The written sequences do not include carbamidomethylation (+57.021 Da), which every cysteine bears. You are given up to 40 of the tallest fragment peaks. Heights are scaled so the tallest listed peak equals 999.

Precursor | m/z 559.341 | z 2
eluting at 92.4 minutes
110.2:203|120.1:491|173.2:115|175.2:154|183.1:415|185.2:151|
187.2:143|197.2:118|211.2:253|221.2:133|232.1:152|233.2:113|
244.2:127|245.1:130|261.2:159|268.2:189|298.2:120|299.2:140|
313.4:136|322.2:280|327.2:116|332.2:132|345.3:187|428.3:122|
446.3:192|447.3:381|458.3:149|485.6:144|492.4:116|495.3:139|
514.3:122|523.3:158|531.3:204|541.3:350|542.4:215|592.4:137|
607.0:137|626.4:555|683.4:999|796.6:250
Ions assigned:
ion	m/z
y1	175.2
a2	197.2
y2	232.1
b3	322.2
y3-H2O	327.2
y3	345.3
y9 2+	447.3
y4	458.3
b5	492.4
y6	626.4
y7	683.4
y8	796.6
Suggested sequence: (pyro)-QLPLGPALLGR
Chance of being right: 99%
Theoretical neutral mass: 1116.6655 Da
Share of listed intensity explained: 41%
Cleavages seen: 8 of 10
Precursor neutral mass: 1116.667 Da

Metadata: The sample comes from Salmonella phage SPN3US. Sample conditions: material: cells; medium: M9CA medium with glucose. Proteins were cut into peptides with trypsin. Instrument used: Orbitrap Fusion Lumos. The fragment scans are low resolution (about ±0.5 m/z).